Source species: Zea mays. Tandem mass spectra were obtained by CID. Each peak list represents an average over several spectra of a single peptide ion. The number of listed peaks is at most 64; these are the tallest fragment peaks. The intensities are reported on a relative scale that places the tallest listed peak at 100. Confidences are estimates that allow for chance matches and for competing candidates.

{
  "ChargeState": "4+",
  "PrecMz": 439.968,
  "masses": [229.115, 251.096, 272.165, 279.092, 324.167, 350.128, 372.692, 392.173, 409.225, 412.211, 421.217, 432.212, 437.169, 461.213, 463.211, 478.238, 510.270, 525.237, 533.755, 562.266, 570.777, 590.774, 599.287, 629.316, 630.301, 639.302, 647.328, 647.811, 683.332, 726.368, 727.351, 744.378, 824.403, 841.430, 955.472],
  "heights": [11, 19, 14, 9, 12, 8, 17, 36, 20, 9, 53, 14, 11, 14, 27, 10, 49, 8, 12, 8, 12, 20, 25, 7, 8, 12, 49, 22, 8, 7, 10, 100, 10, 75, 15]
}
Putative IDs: {"IDYAPGGQNPPHTHPR": "confident, 99%"}
Modifications: none
Formula: C77H113N25O23
Bonds covered: 12 of 15
Residues whose order the peaks leave open: I1-D2, G7-Q8, P15-R16
Peak identities:
y6: 744.378
y7: 841.430
y7 2+: 421.217
y4: 510.270
y5: 647.328
b3: 392.173
b4: 463.211
y11 2+: 599.287
y12 2+: 647.811
y11-NH3 2+: 590.774
y3: 409.225
internal-DY-CO: 251.096
y6 2+: 372.692
y8: 955.472
y2: 272.165
y12 3+: 432.212
y12-NH3 2+: 639.302
y9-NH3 2+: 533.755
y10 2+: 570.777
y5 2+: 324.167
b2: 229.115
y6-NH3: 727.351
y7-NH3: 824.403
y8 2+: 478.238
internal-DY: 279.092
y7-H2O 2+: 412.211
y13 2+: 683.332
y5-NH3: 630.301
y10-NH3 2+: 562.266
internal-DYA: 350.128
y5-H2O: 629.316
y6-H2O: 726.368